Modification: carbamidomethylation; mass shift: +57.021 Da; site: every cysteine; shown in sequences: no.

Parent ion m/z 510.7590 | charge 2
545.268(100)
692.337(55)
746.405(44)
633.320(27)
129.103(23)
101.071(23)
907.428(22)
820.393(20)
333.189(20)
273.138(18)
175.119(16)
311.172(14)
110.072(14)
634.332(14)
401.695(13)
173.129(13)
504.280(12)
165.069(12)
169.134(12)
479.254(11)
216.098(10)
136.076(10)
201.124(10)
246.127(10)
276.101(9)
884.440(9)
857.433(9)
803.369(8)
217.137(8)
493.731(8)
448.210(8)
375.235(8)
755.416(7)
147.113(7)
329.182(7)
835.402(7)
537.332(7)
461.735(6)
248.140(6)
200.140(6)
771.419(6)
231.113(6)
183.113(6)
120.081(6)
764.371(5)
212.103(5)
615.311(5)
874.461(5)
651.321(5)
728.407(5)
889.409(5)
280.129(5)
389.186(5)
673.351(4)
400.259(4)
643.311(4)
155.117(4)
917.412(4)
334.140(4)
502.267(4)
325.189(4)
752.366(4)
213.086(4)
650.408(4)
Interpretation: LSQFPDSAR
Probability correct: 99%
Modified residues: none
Calculated monoisotopic mass: 1019.5036 Da
Explained intensity: 49%
Cleavages seen: 6 of 8
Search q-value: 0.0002
Protein match: Uncharacterized protein (VC_1492, Q9KRZ1)
Location: 270-278
Neutral mass: 1019.503 Da
Ion assignments: 101.071 (imm. Q) | 120.081 (imm. F) | 173.129 (a2) | 175.119 (y1) | 183.113 (b2-H2O) | 201.124 (b2) | 213.086 (int PD) | 216.098 (y4-NH3 2+) | 273.138 (y5 2+) | 311.172 (b3-H2O) | 329.182 (b3) | 333.189 (y3) | 401.695 (y7-H2O 2+) | 545.268 (y5) | 692.337 (y6) | 803.369 (y7-NH3) | 820.393 (y7) | 889.409 (y8-H2O) | 907.428 (y8)

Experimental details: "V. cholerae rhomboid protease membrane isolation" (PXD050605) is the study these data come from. Taxonomy: Vibrio cholerae O1 biovar El Tor str. N16961. Conditions of this sample: strain: N16961; material: membrane fraction; fraction: gel band 10. Protease: trypsin. Analysis was carried out on Orbitrap Fusion Lumos.